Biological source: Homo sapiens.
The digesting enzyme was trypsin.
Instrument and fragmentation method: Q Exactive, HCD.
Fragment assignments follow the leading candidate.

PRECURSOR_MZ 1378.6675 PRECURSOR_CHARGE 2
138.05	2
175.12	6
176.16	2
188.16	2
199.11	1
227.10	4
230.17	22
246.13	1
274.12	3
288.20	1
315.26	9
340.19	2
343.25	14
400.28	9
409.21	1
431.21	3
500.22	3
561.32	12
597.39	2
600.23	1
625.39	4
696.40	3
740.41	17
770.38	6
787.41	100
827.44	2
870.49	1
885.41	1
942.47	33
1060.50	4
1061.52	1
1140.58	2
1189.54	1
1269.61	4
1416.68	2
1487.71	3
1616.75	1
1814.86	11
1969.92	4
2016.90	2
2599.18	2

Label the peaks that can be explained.
787.41	y6
942.47	b7
230.17	intact tag
740.41	b5
343.25	b1
561.32	y4
1814.86	y16
315.26	a1
400.28	b2
175.12	y1
770.38	y6-NH3
1969.92	b17
625.39	b4
1269.61	b10
1060.50	y9
227.10	int. PE
274.12	int. LC(+57.02)
500.22	int. PELC(+57.02)
1487.71	y13
431.21	y3-NH3
597.39	a4
827.44	b6
2016.90	y18
1140.58	b9
340.19	int. PEL
1416.68	y12
288.20	y2
246.13	int. LC(+57.02)-CO
885.41	y7-NH3
199.11	int. PT
1189.54	y10
1616.75	y14

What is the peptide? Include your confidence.
(+229.16)-LGPQDSDPTEANLESADPELC(+57.02)IR 99%

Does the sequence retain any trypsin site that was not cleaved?
No site was missed.

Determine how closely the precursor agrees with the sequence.
The calculated m/z equals 1378.6659; accordingly, the error equals +1.1 ppm.

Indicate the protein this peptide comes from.
Inverted formin-2 (INF2, Q27J81), residues 18 to 40.